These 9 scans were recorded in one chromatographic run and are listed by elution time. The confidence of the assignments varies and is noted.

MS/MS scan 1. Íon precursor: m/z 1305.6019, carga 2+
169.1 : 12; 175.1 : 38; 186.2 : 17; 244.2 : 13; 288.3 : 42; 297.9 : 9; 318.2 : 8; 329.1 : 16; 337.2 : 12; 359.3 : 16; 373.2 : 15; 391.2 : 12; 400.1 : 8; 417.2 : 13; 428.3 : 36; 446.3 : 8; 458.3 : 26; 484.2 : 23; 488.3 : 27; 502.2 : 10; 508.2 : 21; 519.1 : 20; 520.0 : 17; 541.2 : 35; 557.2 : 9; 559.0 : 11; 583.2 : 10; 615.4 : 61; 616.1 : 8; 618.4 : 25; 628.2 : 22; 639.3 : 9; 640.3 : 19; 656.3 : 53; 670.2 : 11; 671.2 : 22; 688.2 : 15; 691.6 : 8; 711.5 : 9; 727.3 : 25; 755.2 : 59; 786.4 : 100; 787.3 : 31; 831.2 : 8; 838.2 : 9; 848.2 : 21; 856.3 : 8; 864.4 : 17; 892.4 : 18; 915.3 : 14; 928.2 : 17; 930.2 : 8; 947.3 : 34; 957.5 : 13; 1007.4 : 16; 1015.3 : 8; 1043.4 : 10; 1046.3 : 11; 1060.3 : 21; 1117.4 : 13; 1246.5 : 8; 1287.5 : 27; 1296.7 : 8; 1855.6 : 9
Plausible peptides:
  TTK[Carbamidomethyl]MHVHDENNEC[Carbamidomethyl]GIGDVVEIR - moderate
  [Carbamidomethyl]-TTKMHVHDENNEC[Carbamidomethyl]GIGDVVEIR - very low
The peaks do not settle the modification site.
Fragment matches under the best match:
169.1 : 12 (?); 175.1 : 38 (y1 or a2); 186.2 : 17 (?); 244.2 : 13 (?); 288.3 : 42 (y2); 297.9 : 9 (?); 318.2 : 8 (?); 329.1 : 16 (?); 337.2 : 12 (?); 359.3 : 16 (?); 373.2 : 15 (?); 391.2 : 12 (?); 400.1 : 8 (y3-NH3); 417.2 : 13 (y3); 428.3 : 36 (?); 446.3 : 8 (?); 458.3 : 26 (?); 484.2 : 23 (?); 488.3 : 27 (?); 502.2 : 10 (b4-NH3); 508.2 : 21 (?); 519.1 : 20 (b4); 520.0 : 17 (?); 541.2 : 35 (?); 557.2 : 9 (?); 559.0 : 11 (?); 583.2 : 10 (?); 615.4 : 61 (y5); 616.1 : 8 (?); 618.4 : 25 (?); 628.2 : 22 (a5); 639.3 : 9 (b5-NH3); 640.3 : 19 (?); 656.3 : 53 (b5); 670.2 : 11 (?); 671.2 : 22 (?); 688.2 : 15 (?); 691.6 : 8 (?); 711.5 : 9 (?); 727.3 : 25 (a6); 755.2 : 59 (b6); 786.4 : 100 (?); 787.3 : 31 (?); 831.2 : 8 (?); 838.2 : 9 (?); 848.2 : 21 (?); 856.3 : 8 (?); 864.4 : 17 (a7); 892.4 : 18 (b7); 915.3 : 14 (?); 928.2 : 17 (?); 930.2 : 8 (?); 947.3 : 34 (?); 957.5 : 13 (y9); 1007.4 : 16 (b8); 1015.3 : 8 (?); 1043.4 : 10 (?); 1046.3 : 11 (y18++); 1060.3 : 21 (?); 1117.4 : 13 (y10); 1246.5 : 8 (y11); 1287.5 : 27 (?); 1296.7 : 8 (prec-H2O++); 1855.6 : 9 (y16)

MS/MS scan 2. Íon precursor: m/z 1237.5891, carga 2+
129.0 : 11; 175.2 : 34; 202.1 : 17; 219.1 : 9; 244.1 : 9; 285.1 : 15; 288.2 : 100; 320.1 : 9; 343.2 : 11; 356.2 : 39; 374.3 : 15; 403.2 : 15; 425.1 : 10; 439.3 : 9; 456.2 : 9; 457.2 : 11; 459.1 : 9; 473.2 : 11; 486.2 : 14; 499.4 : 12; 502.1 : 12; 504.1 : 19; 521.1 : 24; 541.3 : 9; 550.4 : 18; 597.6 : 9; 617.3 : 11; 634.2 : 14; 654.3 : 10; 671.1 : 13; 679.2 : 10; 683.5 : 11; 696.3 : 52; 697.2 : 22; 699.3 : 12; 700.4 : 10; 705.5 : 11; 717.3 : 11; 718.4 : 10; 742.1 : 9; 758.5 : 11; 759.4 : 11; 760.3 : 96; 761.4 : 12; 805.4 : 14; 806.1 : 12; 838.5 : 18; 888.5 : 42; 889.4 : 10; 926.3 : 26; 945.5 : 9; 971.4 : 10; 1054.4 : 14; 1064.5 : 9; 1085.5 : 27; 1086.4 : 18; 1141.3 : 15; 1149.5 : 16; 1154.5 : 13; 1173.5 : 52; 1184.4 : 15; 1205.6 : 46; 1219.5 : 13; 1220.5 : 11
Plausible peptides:
  NSTAM[Oxidation]LTTFNEVNMKPIM[Dioxidation]DLR - moderate
  NSTAM[Oxidation]LTTFNEVNM[Dioxidation]KPIMDLR - very low
The peaks do not settle the modification site.
Fragment matches under the best match:
129.0 : 11 (?); 175.2 : 34 (y1); 202.1 : 17 (b2); 219.1 : 9 (?); 244.1 : 9 (?); 285.1 : 15 (b3-H2O); 288.2 : 100 (y2); 320.1 : 9 (?); 343.2 : 11 (?); 356.2 : 39 (b4-H2O); 374.3 : 15 (b4); 403.2 : 15 (y3); 425.1 : 10 (?); 439.3 : 9 (?); 456.2 : 9 (?); 457.2 : 11 (?); 459.1 : 9 (?); 473.2 : 11 (?); 486.2 : 14 (?); 499.4 : 12 (?); 502.1 : 12 (?); 504.1 : 19 (b5-NH3); 521.1 : 24 (b5); 541.3 : 9 (?); 550.4 : 18 (?); 597.6 : 9 (?); 617.3 : 11 (b6-NH3); 634.2 : 14 (b6); 654.3 : 10 (?); 671.1 : 13 (?); 679.2 : 10 (y5); 683.5 : 11 (?); 696.3 : 52 (?); 697.2 : 22 (?); 699.3 : 12 (?); 700.4 : 10 (?); 705.5 : 11 (?); 717.3 : 11 (b7-H2O); 718.4 : 10 (?); 742.1 : 9 (?); 758.5 : 11 (?); 759.4 : 11 (y6-NH3); 760.3 : 96 (?); 761.4 : 12 (?); 805.4 : 14 (?); 806.1 : 12 (?); 838.5 : 18 (?); 888.5 : 42 (?); 889.4 : 10 (?); 926.3 : 26 (?); 945.5 : 9 (?); 971.4 : 10 (?); 1054.4 : 14 (?); 1064.5 : 9 (?); 1085.5 : 27 (?); 1086.4 : 18 (?); 1141.3 : 15 (?); 1149.5 : 16 (y9); 1154.5 : 13 (?); 1173.5 : 52 (?); 1184.4 : 15 (?); 1205.6 : 46 (?); 1219.5 : 13 (?); 1220.5 : 11 (?)

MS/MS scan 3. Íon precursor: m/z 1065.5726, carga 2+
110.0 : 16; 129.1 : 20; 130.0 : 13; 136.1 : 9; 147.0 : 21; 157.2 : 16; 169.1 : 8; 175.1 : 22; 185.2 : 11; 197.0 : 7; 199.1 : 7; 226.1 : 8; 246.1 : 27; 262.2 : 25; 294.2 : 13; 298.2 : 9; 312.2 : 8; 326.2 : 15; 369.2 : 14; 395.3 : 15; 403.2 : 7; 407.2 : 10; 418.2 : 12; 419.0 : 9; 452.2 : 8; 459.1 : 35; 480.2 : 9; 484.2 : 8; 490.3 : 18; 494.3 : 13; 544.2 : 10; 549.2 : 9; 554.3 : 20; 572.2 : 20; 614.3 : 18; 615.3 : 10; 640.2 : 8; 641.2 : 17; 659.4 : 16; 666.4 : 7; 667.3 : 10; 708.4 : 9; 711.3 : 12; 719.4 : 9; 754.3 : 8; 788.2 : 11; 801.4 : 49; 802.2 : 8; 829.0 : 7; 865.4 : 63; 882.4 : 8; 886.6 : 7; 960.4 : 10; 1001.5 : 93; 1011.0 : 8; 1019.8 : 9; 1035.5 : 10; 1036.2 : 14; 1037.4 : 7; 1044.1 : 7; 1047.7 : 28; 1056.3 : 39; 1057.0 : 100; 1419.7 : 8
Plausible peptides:
  RPLLC[Carbamidomethyl]APGKPMLLGFSESR selected as M+1 - moderate
Fragment matches:
110.0 : 16 (?); 129.1 : 20 (a1); 130.0 : 13 (?); 136.1 : 9 (?); 147.0 : 21 (?); 157.2 : 16 (y1-H2O); 169.1 : 8 (?); 175.1 : 22 (y1); 185.2 : 11 (?); 197.0 : 7 (?); 199.1 : 7 (?); 226.1 : 8 (a2); 246.1 : 27 (?); 262.2 : 25 (y2); 294.2 : 13 (?); 298.2 : 9 (?); 312.2 : 8 (?); 326.2 : 15 (?); 369.2 : 14 (?); 395.3 : 15 (?); 403.2 : 7 (?); 407.2 : 10 (?); 418.2 : 12 (?); 419.0 : 9 (?); 452.2 : 8 (a4); 459.1 : 35 (?); 480.2 : 9 (b4); 484.2 : 8 (?); 490.3 : 18 (?); 494.3 : 13 (?); 544.2 : 10 (?); 549.2 : 9 (?); 554.3 : 20 (?); 572.2 : 20 (?); 614.3 : 18 (?); 615.3 : 10 (?); 640.2 : 8 (b5); 641.2 : 17 (?); 659.4 : 16 (?); 666.4 : 7 (?); 667.3 : 10 (?); 708.4 : 9 (?); 711.3 : 12 (b6); 719.4 : 9 (?); 754.3 : 8 (?); 788.2 : 11 (?); 801.4 : 49 (?); 802.2 : 8 (?); 829.0 : 7 (?); 865.4 : 63 (b8); 882.4 : 8 (?); 886.6 : 7 (?); 960.4 : 10 (?); 1001.5 : 93 (?); 1011.0 : 8 (?); 1019.8 : 9 (?); 1035.5 : 10 (?); 1036.2 : 14 (?); 1037.4 : 7 (?); 1044.1 : 7 (?); 1047.7 : 28 (?); 1056.3 : 39 (prec-H2O++); 1057.0 : 100 (prec-NH3++); 1419.7 : 8 (?)

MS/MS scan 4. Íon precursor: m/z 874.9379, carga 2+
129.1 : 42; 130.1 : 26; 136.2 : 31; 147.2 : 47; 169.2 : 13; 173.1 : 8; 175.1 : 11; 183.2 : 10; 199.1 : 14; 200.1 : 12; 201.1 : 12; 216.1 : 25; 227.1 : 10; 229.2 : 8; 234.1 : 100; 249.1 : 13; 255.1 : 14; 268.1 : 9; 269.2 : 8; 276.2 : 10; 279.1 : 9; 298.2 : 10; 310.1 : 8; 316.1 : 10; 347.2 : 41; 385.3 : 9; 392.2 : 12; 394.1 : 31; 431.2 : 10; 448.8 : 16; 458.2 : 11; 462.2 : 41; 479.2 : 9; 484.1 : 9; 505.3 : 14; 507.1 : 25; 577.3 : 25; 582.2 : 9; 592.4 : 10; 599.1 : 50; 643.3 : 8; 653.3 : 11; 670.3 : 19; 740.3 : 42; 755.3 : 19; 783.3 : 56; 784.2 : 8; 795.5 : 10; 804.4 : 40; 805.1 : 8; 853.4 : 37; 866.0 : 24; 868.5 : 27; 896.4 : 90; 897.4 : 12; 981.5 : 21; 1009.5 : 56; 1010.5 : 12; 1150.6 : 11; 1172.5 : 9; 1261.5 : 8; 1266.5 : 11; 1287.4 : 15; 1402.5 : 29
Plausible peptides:
  [Delta:H(2)C(2)]-DRGEDALIIYDDLSK - moderate
Fragment matches:
129.1 : 42 (y1-H2O); 130.1 : 26 (?); 136.2 : 31 (imm. Y); 147.2 : 47 (y1); 169.2 : 13 (?); 173.1 : 8 (?); 175.1 : 11 (?); 183.2 : 10 (?); 199.1 : 14 (?); 200.1 : 12 (?); 201.1 : 12 (?); 216.1 : 25 (y2-H2O); 227.1 : 10 (?); 229.2 : 8 (?); 234.1 : 100 (y2); 249.1 : 13 (?); 255.1 : 14 (?); 268.1 : 9 (?); 269.2 : 8 (?); 276.2 : 10 (?); 279.1 : 9 (?); 298.2 : 10 (b2); 310.1 : 8 (?); 316.1 : 10 (?); 347.2 : 41 (y3); 385.3 : 9 (?); 392.2 : 12 (b7++); 394.1 : 31 (?); 431.2 : 10 (?); 448.8 : 16 (b8++); 458.2 : 11 (?); 462.2 : 41 (y4); 479.2 : 9 (?); 484.1 : 9 (b4); 505.3 : 14 (b9++); 507.1 : 25 (?); 577.3 : 25 (y5); 582.2 : 9 (b5-NH3); 592.4 : 10 (?); 599.1 : 50 (b5); 643.3 : 8 (?); 653.3 : 11 (b6-NH3); 670.3 : 19 (b6); 740.3 : 42 (y6); 755.3 : 19 (?); 783.3 : 56 (b7); 784.2 : 8 (b7 13C); 795.5 : 10 (?); 804.4 : 40 (y14++); 805.1 : 8 (?); 853.4 : 37 (y7); 866.0 : 24 (prec-H2O++); 868.5 : 27 (?); 896.4 : 90 (b8); 897.4 : 12 (b8 13C); 981.5 : 21 (a9); 1009.5 : 56 (b9); 1010.5 : 12 (b9 13C); 1150.6 : 11 (y10); 1172.5 : 9 (b10); 1261.5 : 8 (?); 1266.5 : 11 (?); 1287.4 : 15 (?); 1402.5 : 29 (b12)

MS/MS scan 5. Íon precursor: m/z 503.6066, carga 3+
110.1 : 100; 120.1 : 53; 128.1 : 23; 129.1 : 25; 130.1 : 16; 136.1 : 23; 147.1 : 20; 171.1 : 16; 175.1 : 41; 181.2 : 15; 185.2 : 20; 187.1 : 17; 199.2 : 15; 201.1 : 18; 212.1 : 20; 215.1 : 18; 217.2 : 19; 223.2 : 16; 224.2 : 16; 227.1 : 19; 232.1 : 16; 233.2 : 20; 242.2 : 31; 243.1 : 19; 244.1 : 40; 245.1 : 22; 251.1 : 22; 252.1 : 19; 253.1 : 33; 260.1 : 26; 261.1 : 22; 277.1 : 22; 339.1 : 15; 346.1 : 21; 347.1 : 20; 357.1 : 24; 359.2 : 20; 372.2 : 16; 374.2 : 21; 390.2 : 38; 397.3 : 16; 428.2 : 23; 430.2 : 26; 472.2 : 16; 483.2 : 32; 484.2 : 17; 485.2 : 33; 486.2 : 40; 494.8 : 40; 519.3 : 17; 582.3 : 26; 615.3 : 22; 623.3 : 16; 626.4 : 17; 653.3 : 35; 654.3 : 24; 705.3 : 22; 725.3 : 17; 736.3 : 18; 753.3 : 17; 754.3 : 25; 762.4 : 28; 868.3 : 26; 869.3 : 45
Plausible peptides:
  PNM[Oxidation]IGLTIAVHNGR - very high
Fragment matches:
110.1 : 100 (imm. H); 120.1 : 53 (?); 128.1 : 23 (?); 129.1 : 25 (?); 130.1 : 16 (?); 136.1 : 23 (?); 147.1 : 20 (?); 171.1 : 16 (?); 175.1 : 41 (y1); 181.2 : 15 (?); 185.2 : 20 (?); 187.1 : 17 (?); 199.2 : 15 (?); 201.1 : 18 (?); 212.1 : 20 (b2); 215.1 : 18 (?); 217.2 : 19 (?); 223.2 : 16 (?); 224.2 : 16 (?); 227.1 : 19 (?); 232.1 : 16 (y2); 233.2 : 20 (?); 242.2 : 31 (y4++); 243.1 : 19 (?); 244.1 : 40 (?); 245.1 : 22 (?); 251.1 : 22 (?); 252.1 : 19 (?); 253.1 : 33 (?); 260.1 : 26 (?); 261.1 : 22 (?); 277.1 : 22 (?); 339.1 : 15 (?); 346.1 : 21 (y3); 347.1 : 20 (?); 357.1 : 24 (?); 359.2 : 20 (b3); 372.2 : 16 (b7++); 374.2 : 21 (?); 390.2 : 38 (?); 397.3 : 16 (?); 428.2 : 23 (?); 430.2 : 26 (?); 472.2 : 16 (b4); 483.2 : 32 (y4); 484.2 : 17 (?); 485.2 : 33 (?); 486.2 : 40 (?); 494.8 : 40 (?); 519.3 : 17 (y10++); 582.3 : 26 (y5); 615.3 : 22 (?); 623.3 : 16 (?); 626.4 : 17 (?); 653.3 : 35 (y6); 654.3 : 24 (?); 705.3 : 22 (?); 725.3 : 17 (?); 736.3 : 18 (?); 753.3 : 17 (?); 754.3 : 25 (?); 762.4 : 28 (?); 868.3 : 26 (?); 869.3 : 45 (?)

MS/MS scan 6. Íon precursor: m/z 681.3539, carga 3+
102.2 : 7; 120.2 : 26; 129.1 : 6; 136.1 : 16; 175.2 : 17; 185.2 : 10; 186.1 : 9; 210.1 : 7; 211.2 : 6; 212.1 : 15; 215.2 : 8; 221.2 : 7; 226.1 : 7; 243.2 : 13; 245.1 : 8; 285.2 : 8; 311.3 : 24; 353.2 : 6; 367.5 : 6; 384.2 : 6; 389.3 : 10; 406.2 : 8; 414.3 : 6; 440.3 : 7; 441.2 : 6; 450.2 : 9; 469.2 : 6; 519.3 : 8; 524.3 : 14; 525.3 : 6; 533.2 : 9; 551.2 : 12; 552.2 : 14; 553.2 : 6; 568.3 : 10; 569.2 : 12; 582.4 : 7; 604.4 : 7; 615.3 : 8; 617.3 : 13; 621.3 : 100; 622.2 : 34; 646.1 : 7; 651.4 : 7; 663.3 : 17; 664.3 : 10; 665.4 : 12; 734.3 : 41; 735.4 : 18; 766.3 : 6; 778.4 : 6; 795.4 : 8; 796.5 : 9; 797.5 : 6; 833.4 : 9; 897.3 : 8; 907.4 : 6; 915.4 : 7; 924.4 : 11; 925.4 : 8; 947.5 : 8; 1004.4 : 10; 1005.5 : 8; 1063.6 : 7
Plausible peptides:
  QNYYIIELGNVLPSFDR selected as M+1 - very high
Fragment matches:
102.2 : 7 (?); 120.2 : 26 (?); 129.1 : 6 (?); 136.1 : 16 (imm. Y); 175.2 : 17 (y1); 185.2 : 10 (?); 186.1 : 9 (?); 210.1 : 7 (?); 211.2 : 6 (?); 212.1 : 15 (?); 215.2 : 8 (?); 221.2 : 7 (?); 226.1 : 7 (b2-NH3); 243.2 : 13 (b2); 245.1 : 8 (?); 285.2 : 8 (?); 311.3 : 24 (y5++); 353.2 : 6 (?); 367.5 : 6 (?); 384.2 : 6 (?); 389.3 : 10 (?); 406.2 : 8 (b3); 414.3 : 6 (?); 440.3 : 7 (?); 441.2 : 6 (?); 450.2 : 9 (?); 469.2 : 6 (?); 519.3 : 8 (b8++); 524.3 : 14 (y4); 525.3 : 6 (y4 13C); 533.2 : 9 (?); 551.2 : 12 (b4-H2O or y10-NH3++); 552.2 : 14 (b4-NH3); 553.2 : 6 (b4-NH3 13C); 568.3 : 10 (?); 569.2 : 12 (b4); 582.4 : 7 (?); 604.4 : 7 (?); 615.3 : 8 (?); 617.3 : 13 (?); 621.3 : 100 (y5); 622.2 : 34 (y5 13C); 646.1 : 7 (?); 651.4 : 7 (?); 663.3 : 17 (?); 664.3 : 10 (?); 665.4 : 12 (b5-NH3); 734.3 : 41 (y6); 735.4 : 18 (y6 13C); 766.3 : 6 (?); 778.4 : 6 (b6-NH3); 795.4 : 8 (b6); 796.5 : 9 (?); 797.5 : 6 (?); 833.4 : 9 (y7); 897.3 : 8 (?); 907.4 : 6 (b7-NH3); 915.4 : 7 (?); 924.4 : 11 (b7); 925.4 : 8 (b7 13C); 947.5 : 8 (y8); 1004.4 : 10 (y9); 1005.5 : 8 (?); 1063.6 : 7 (?)

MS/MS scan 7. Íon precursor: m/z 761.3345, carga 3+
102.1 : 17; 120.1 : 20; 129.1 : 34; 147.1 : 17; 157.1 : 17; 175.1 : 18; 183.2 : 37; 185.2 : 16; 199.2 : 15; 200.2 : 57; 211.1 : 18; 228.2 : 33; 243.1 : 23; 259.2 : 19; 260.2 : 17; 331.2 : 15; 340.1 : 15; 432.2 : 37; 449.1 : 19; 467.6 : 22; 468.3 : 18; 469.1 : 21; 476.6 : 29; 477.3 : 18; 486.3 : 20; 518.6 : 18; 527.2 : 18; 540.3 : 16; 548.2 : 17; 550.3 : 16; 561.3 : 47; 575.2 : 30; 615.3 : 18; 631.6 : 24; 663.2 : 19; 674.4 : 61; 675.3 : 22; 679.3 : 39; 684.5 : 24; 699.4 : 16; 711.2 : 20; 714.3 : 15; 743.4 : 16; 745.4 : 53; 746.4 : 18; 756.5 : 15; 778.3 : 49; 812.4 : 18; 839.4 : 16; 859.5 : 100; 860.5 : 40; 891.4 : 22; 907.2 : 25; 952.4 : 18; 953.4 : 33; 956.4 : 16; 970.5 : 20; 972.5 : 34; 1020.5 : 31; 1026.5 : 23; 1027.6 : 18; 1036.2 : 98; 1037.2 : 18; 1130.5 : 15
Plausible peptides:
  [Acetyl]-C[Carbamidomethyl]DMVDDEELLELVEM[Oxidation]EVR - moderate
Fragment matches:
102.1 : 17 (?); 120.1 : 20 (?); 129.1 : 34 (?); 147.1 : 17 (?); 157.1 : 17 (y1-H2O); 175.1 : 18 (y1); 183.2 : 37 (?); 185.2 : 16 (?); 199.2 : 15 (?); 200.2 : 57 (?); 211.1 : 18 (?); 228.2 : 33 (?); 243.1 : 23 (?); 259.2 : 19 (?); 260.2 : 17 (?); 331.2 : 15 (?); 340.1 : 15 (y5++); 432.2 : 37 (?); 449.1 : 19 (b3); 467.6 : 22 (?); 468.3 : 18 (?); 469.1 : 21 (?); 476.6 : 29 (?); 477.3 : 18 (?); 486.3 : 20 (?); 518.6 : 18 (?); 527.2 : 18 (?); 540.3 : 16 (?); 548.2 : 17 (b4); 550.3 : 16 (y4); 561.3 : 47 (?); 575.2 : 30 (b9++); 615.3 : 18 (?); 631.6 : 24 (b10++); 663.2 : 19 (b5); 674.4 : 61 (?); 675.3 : 22 (?); 679.3 : 39 (y5); 684.5 : 24 (?); 699.4 : 16 (?); 711.2 : 20 (?); 714.3 : 15 (?); 743.4 : 16 (?); 745.4 : 53 (?); 746.4 : 18 (?); 756.5 : 15 (?); 778.3 : 49 (y6); 812.4 : 18 (?); 839.4 : 16 (?); 859.5 : 100 (?); 860.5 : 40 (?); 891.4 : 22 (y7); 907.2 : 25 (b7); 952.4 : 18 (?); 953.4 : 33 (?); 956.4 : 16 (?); 970.5 : 20 (?); 972.5 : 34 (?); 1020.5 : 31 (y8); 1026.5 : 23 (?); 1027.6 : 18 (?); 1036.2 : 98 (b8); 1037.2 : 18 (b8 13C); 1130.5 : 15 (?)

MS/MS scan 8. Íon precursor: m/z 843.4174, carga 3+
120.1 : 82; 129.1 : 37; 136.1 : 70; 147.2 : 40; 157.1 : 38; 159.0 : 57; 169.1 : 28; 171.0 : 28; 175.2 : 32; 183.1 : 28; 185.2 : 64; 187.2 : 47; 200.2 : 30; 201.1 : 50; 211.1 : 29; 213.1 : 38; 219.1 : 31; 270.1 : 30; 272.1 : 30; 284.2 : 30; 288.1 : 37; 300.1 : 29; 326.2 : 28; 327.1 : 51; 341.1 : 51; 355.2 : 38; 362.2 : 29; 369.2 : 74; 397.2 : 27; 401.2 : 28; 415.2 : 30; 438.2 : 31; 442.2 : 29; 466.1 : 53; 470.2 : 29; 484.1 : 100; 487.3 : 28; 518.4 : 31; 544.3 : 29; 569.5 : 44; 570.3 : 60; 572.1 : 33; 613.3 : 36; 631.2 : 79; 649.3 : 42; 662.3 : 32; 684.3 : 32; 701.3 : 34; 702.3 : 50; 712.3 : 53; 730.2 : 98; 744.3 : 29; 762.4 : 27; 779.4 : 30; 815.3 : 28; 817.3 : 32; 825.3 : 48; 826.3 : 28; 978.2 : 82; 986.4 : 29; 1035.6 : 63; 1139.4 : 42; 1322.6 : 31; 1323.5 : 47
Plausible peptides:
  AFSLEPDAAFGVPSPDLIQ[Deamidated]YFSR - high
Fragment matches:
120.1 : 82 (imm. F); 129.1 : 37 (?); 136.1 : 70 (imm. Y); 147.2 : 40 (?); 157.1 : 38 (y1-H2O); 159.0 : 57 (?); 169.1 : 28 (?); 171.0 : 28 (?); 175.2 : 32 (y1); 183.1 : 28 (?); 185.2 : 64 (?); 187.2 : 47 (?); 200.2 : 30 (?); 201.1 : 50 (?); 211.1 : 29 (?); 213.1 : 38 (?); 219.1 : 31 (b2); 270.1 : 30 (?); 272.1 : 30 (?); 284.2 : 30 (?); 288.1 : 37 (?); 300.1 : 29 (?); 326.2 : 28 (?); 327.1 : 51 (?); 341.1 : 51 (?); 355.2 : 38 (?); 362.2 : 29 (?); 369.2 : 74 (?); 397.2 : 27 (?); 401.2 : 28 (b4-H2O); 415.2 : 30 (?); 438.2 : 31 (?); 442.2 : 29 (?); 466.1 : 53 (?); 470.2 : 29 (?); 484.1 : 100 (?); 487.3 : 28 (?); 518.4 : 31 (?); 544.3 : 29 (?); 569.5 : 44 (?); 570.3 : 60 (?); 572.1 : 33 (y4); 613.3 : 36 (?); 631.2 : 79 (?); 649.3 : 42 (?); 662.3 : 32 (y11++); 684.3 : 32 (?); 701.3 : 34 (y5); 702.3 : 50 (?); 712.3 : 53 (y12++); 730.2 : 98 (?); 744.3 : 29 (b15++); 762.4 : 27 (?); 779.4 : 30 (?); 815.3 : 28 (?); 817.3 : 32 (?); 825.3 : 48 (?); 826.3 : 28 (?); 978.2 : 82 (?); 986.4 : 29 (?); 1035.6 : 63 (?); 1139.4 : 42 (y9); 1322.6 : 31 (?); 1323.5 : 47 (y11)

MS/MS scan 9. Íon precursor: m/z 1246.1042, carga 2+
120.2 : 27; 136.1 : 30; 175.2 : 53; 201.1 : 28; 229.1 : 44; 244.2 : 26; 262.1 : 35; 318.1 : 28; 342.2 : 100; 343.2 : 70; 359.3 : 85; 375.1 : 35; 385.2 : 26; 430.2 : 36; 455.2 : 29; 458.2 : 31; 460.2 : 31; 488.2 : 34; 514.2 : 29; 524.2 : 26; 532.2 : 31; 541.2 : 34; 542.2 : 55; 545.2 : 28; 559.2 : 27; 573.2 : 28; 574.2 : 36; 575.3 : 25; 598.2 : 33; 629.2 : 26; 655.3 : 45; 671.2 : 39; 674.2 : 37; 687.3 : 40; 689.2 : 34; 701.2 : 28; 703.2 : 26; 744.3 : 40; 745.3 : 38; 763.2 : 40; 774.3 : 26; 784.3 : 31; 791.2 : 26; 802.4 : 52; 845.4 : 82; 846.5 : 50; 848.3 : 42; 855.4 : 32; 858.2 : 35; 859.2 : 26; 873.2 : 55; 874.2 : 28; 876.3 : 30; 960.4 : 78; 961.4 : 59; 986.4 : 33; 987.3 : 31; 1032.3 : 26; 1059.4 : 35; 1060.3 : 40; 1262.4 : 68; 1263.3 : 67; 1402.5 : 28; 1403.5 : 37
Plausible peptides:
  DLLISMELALEPSDDFNDEPVK selected as M+1 - high
Fragment matches:
120.2 : 27 (imm. F); 136.1 : 30 (?); 175.2 : 53 (?); 201.1 : 28 (a2); 229.1 : 44 (b2); 244.2 : 26 (?); 262.1 : 35 (?); 318.1 : 28 (?); 342.2 : 100 (b3); 343.2 : 70 (y3); 359.3 : 85 (?); 375.1 : 35 (?); 385.2 : 26 (?); 430.2 : 36 (?); 455.2 : 29 (b4); 458.2 : 31 (?); 460.2 : 31 (?); 488.2 : 34 (?); 514.2 : 29 (a5); 524.2 : 26 (b5-H2O); 532.2 : 31 (?); 541.2 : 34 (?); 542.2 : 55 (b5); 545.2 : 28 (?); 559.2 : 27 (?); 573.2 : 28 (?); 574.2 : 36 (?); 575.3 : 25 (?); 598.2 : 33 (?); 629.2 : 26 (?); 655.3 : 45 (b6-H2O); 671.2 : 39 (?); 674.2 : 37 (?); 687.3 : 40 (?); 689.2 : 34 (?); 701.2 : 28 (y6); 703.2 : 26 (?); 744.3 : 40 (?); 745.3 : 38 (?); 763.2 : 40 (?); 774.3 : 26 (a7); 784.3 : 31 (b7-H2O); 791.2 : 26 (?); 802.4 : 52 (b7); 845.4 : 82 (y15++); 846.5 : 50 (?); 848.3 : 42 (y7); 855.4 : 32 (?); 858.2 : 35 (?); 859.2 : 26 (?); 873.2 : 55 (?); 874.2 : 28 (?); 876.3 : 30 (?); 960.4 : 78 (?); 961.4 : 59 (?); 986.4 : 33 (b9); 987.3 : 31 (?); 1032.3 : 26 (?); 1059.4 : 35 (?); 1060.3 : 40 (?); 1262.4 : 68 (y11); 1263.3 : 67 (y11 13C); 1402.5 : 28 (?); 1403.5 : 37 (?)

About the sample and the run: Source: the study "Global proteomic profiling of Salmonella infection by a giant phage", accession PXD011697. Sample: Salmonella phage SPN3US. Recorded for this sample: material: cells; medium: M9CA medium with glucose. The peptides result from digestion with trypsin. Spectrometer: Orbitrap Fusion Lumos. Expect fragment mass errors of up to 0.5 m/z.